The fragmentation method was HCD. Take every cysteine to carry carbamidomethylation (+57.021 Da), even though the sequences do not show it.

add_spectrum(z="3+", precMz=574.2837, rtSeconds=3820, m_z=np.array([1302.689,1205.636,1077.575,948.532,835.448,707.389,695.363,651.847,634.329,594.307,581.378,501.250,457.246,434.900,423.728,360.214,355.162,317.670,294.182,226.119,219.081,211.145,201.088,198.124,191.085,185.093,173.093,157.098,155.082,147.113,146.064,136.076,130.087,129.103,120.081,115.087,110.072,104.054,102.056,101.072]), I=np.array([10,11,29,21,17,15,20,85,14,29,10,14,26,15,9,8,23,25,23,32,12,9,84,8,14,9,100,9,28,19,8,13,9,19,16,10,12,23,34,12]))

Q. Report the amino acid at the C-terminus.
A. Lysine, K.

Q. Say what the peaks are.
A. 147.113 -> y1 +K, 294.182 -> y2 +F, 457.246 -> y3 +Y, 594.307 -> y4 +H, 707.389 -> y5 +L, 835.448 -> y6 +Q, 948.532 -> y7 +L, 1077.575 -> y8 +E, 1205.636 -> y9 +Q, 1302.689 -> y10 +P, 651.847 -> y10 2+, 695.363 -> y11 2+ +S, 201.088 -> b2 +AE, 129.103 -> y1-H2O, 130.087 -> y1-NH3, 173.093 -> a2, 157.098 -> int SP-CO, 185.093 -> int SP, 191.085 -> int MS-CO, 198.124 -> int PQ-CO, 219.081 -> int MS, 226.119 -> int PQ, 355.162 -> int PQE, 101.072 -> immonium Q, 102.056 -> immonium E, 104.054 -> immonium M, 110.072 -> immonium H, 120.081 -> immonium F, 136.076 -> immonium Y

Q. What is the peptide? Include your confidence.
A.
* AEMSPQELQLHYFK | 0.99

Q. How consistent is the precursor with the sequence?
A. The theoretical m/z is 574.2836, which gives an error of +0.1 ppm.

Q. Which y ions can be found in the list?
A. y1, y2, y3, y4, y5, y6, y7, y8, y9, y10 and y11.